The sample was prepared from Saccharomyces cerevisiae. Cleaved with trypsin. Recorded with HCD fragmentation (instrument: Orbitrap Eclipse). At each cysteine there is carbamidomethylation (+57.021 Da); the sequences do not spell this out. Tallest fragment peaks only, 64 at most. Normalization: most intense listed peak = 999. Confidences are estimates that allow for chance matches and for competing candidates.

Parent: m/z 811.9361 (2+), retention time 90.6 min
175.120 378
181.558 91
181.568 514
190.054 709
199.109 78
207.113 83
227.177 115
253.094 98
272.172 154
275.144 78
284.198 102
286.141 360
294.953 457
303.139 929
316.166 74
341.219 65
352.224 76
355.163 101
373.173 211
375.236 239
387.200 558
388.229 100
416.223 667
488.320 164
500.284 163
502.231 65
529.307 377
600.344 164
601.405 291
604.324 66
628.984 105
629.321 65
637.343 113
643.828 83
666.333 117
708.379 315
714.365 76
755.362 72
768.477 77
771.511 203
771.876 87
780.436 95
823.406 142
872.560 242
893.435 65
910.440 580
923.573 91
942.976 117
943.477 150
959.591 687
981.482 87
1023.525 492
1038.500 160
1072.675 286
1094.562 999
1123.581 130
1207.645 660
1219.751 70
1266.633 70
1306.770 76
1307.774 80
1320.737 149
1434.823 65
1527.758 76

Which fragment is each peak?
175.120: y(1) +R
387.200: y(3) +PD
500.284: y(4) +I
637.343: y(5) +H
708.379: y(6) +A
823.406: y(7) +D
910.440: y(8) +S
1023.525: y(9) +L
1094.562: y(10) +A
1207.645: y(11) +L
604.324: y(11)^2
1320.737: y(12) +L
190.054: b(1) +[+42.0106]-M[+15.9949]
303.139: b(2) +L
416.223: b(3) +L
529.307: b(4) +L
600.344: b(5) +A
1123.581: b(10)
352.224: b(3)-CH4SO
275.144: a(2)
388.229: a(3)
227.177: int(LL)

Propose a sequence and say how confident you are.
  [+42.0106]-M[+15.9949]LLLALSDAHIPDR [confident]